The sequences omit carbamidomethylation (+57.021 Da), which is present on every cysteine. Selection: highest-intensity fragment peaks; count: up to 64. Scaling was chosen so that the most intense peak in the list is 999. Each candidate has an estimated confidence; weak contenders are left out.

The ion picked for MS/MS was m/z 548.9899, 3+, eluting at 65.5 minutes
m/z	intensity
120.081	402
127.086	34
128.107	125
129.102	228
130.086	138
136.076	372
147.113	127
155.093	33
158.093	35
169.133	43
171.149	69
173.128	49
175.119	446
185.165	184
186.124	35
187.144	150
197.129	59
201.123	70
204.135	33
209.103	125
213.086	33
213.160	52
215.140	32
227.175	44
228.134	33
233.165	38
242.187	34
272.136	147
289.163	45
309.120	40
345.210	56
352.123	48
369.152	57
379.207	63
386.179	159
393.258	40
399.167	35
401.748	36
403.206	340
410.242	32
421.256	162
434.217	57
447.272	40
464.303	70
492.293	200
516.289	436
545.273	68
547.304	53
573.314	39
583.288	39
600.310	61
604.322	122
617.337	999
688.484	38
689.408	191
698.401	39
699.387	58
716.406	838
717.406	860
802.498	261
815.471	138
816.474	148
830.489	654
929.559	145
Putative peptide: IGIHAGPALVVTLNNR
Confidence: near certain, 99%
Other candidates: none
Modifications: none; Formula: C73H125N23O20; Share of listed intensity explained: 71%; Bonds covered: 10 of 15; From protein: Adenylate/guanylate cyclase catalytic domain protein (TDE_0205, Q73R86); Observed mass: 1643.948 Da
Annotation: 175.119 = y1; 289.163 = y2; 403.206 = y3; 516.289 = y4; 617.337 = y5; 716.406 = y6; 815.471 = y7; 421.256 = b4; 492.293 = b5; 717.406 = b8; 830.489 = b9; 929.559 = b10; 158.093 = y1-NH3; 272.136 = y2-NH3; 386.179 = y3-NH3; 600.310 = y5-NH3; 698.401 = y6-H2O; 393.258 = a4; 689.408 = a8; 802.498 = a9; 173.128 = int. VT-CO; 185.165 = int. LV-CO; 187.144 = int. TL-CO; 197.129 = int. TL-H2O; 201.123 = int. VT; 209.103 = int. HA; 213.160 = int. LV; 215.140 = int. TL; 228.134 = int. LN; 379.207 = int. GIHA

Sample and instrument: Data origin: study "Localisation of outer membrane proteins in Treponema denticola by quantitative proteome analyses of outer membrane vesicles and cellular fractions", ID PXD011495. Source organism: Treponema denticola ATCC 35405. Conditions of this sample: strain: ATCC 35405. Digestion protease: trypsin. Instrument: Q Exactive.